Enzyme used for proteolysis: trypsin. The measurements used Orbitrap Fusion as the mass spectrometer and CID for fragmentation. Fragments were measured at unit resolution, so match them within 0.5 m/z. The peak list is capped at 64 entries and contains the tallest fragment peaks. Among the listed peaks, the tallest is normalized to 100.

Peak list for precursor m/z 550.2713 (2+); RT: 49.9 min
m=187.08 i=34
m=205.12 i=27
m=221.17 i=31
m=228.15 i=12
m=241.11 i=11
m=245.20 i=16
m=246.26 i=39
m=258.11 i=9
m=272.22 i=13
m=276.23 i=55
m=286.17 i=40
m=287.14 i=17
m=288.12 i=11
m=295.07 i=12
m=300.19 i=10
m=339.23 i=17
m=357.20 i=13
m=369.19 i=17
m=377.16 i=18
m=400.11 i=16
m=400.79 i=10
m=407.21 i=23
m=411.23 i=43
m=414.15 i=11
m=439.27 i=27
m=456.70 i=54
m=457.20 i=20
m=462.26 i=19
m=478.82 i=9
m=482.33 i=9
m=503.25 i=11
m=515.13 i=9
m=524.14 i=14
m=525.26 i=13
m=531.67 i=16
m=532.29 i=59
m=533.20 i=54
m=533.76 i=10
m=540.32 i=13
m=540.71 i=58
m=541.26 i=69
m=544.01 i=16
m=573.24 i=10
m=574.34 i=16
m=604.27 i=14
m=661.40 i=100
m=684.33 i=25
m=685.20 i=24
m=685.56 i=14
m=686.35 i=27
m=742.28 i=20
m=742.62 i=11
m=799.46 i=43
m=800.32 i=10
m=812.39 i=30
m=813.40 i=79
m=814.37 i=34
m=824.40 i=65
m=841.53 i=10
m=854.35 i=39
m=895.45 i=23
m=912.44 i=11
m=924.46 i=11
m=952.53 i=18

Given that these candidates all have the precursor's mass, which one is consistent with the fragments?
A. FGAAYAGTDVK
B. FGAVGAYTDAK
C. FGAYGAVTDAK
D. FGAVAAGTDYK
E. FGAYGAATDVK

Choice E, FGAYGAATDVK.

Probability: 99%
Marked peaks: 661.40 (y7); 541.26 (parent-H2O^2); 824.40 (y8); 276.23 (b3); 411.23 (a4); 246.26 (y2); 854.35 (b9); 187.08 (b2-H2O); 439.27 (b4); 205.12 (b2); 895.45 (y9); 462.26 (y4); 952.53 (y10); 604.27 (y6); 228.15 (y2-H2O); 258.11 (b3-H2O)